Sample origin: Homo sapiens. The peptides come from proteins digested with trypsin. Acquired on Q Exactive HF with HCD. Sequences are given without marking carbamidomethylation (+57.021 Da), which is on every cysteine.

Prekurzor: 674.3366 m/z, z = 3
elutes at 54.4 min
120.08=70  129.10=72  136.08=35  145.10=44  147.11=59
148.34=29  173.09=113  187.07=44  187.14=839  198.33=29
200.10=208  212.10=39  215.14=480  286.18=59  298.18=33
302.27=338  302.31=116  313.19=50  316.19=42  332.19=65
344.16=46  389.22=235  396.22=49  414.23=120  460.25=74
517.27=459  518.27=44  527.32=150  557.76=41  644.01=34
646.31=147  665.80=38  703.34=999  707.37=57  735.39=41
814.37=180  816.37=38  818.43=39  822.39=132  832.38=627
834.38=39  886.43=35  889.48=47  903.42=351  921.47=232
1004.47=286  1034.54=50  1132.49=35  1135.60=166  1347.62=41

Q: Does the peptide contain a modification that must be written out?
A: No, none.

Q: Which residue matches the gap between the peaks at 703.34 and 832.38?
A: The observed gap, 129.04, agrees with the residue mass of glutamate (E), 129.04.

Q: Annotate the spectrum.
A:
120.08,imm(F)
129.10,y1-H2O
145.10,int(TA-CO)
147.11,y1
173.09,int(TA)
187.07,int(EG)
187.14,a2
200.10,int(AQ)
215.14,b2
286.18,b3
313.19,int(LAQ)
332.19,y4
344.16,int(SGAQ)
389.22,y5
396.22,b4-H2O
414.23,b4
460.25,y6
517.27,y7
527.32,b5
557.76,y13-H2O++
646.31,y8
665.80,y16-NH3++
703.34,y9
814.37,y10-H2O
818.43,b8
832.38,y10
889.48,b9
903.42,y11
1004.47,y12
1347.62,y16

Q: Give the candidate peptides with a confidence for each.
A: TLAQLFSGAQTAEGEGAGGGAK
Probability: 99%
Runners-up: none

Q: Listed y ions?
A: y1, y4, y5, y6, y7, y8, y9, y10, y11, y12 and y16.

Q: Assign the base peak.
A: The peak at m/z 703.34 is y9: the last 9 residues (GEGAGGGAK), charge 1+.

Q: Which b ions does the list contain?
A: b2, b3, b4, b5, b8 and b9.

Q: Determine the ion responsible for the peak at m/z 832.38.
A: The peak at m/z 832.38 is y10: the last 10 residues (EGEGAGGGAK), charge 1+.